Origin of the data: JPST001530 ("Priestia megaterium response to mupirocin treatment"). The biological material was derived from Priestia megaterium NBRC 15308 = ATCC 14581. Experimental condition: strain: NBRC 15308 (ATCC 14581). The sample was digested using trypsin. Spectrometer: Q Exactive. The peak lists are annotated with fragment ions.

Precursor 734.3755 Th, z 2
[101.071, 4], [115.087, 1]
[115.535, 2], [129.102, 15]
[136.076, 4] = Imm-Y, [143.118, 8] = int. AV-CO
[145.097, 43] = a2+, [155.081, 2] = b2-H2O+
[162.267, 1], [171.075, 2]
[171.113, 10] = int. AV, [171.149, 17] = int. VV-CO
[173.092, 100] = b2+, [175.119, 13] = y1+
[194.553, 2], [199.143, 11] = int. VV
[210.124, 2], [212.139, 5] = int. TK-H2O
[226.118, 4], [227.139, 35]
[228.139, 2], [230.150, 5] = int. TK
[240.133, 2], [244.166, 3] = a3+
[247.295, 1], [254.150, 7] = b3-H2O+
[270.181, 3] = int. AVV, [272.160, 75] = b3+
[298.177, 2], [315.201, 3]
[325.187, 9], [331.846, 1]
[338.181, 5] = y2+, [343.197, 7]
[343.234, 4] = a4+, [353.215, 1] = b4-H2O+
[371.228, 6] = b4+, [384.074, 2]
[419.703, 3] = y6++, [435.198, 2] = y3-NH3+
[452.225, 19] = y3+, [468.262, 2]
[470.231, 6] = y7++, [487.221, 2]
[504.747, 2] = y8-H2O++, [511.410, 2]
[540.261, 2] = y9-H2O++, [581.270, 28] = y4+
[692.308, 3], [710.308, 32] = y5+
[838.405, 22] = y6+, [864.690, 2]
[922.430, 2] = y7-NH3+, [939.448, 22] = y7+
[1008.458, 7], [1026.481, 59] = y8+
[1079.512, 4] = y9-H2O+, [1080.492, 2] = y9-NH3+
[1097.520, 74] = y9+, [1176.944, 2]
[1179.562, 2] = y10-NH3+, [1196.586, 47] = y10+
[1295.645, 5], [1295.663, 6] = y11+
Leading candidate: TAVVASTKEENYR - 99%
Modified residues: none | Formula: C62H102N18O23 | Explained intensity: 84% | Protein: Phosphoserine aminotransferase (serC, A0A0B6AZ96) | Protein positions: 119-131 | Taxon: Priestia megaterium | Observed mass: 1466.736 Da